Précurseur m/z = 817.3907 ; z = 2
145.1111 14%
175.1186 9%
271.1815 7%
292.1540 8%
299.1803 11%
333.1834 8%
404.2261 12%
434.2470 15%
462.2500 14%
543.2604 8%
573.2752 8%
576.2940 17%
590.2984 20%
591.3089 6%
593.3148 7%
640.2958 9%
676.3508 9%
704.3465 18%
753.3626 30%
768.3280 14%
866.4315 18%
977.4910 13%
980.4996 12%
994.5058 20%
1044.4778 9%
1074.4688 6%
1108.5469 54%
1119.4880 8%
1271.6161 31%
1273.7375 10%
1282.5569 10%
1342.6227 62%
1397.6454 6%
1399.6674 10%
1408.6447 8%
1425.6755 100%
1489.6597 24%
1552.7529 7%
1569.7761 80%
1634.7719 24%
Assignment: [iTRAQ4plex]-M[Oxidation]AYNQLYWASAR, probability 99%
Modifications: an iTRAQ 4-plex tag on the N-terminus and oxidation on M1; Cleavages seen: 10 of 11; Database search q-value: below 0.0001
Fragment matches:
* 1342.6227 = y11
* 1108.5469 = y9
* 1271.6161 = y10
* 753.3626 = y6
* 590.2984 = y5
* 994.5058 = y8
* 866.4315 = y7
* 704.3465 = b5-CH4SO
* 768.3280 = b5
* 977.4910 = y8-NH3
* 404.2261 = y4
* 299.1803 = b2-CH4SO
* 1044.4778 = b7
* 175.1186 = y1
* 640.2958 = b4
* 333.1834 = y3
* 573.2752 = y5-NH3

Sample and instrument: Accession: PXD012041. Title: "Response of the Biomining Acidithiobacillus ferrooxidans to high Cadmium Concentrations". The sample comes from Acidithiobacillus ferrooxidans ATCC 53993. Sample details: strain: ATCC 53993; material: cells; itraq mix: control (114), adapted to 100 mM CdSO4 (115), 60 min shock in 75 mM CdSO4 (116). Enzyme used for proteolysis: trypsin. Mass spectrometer used: TripleTOF 5600.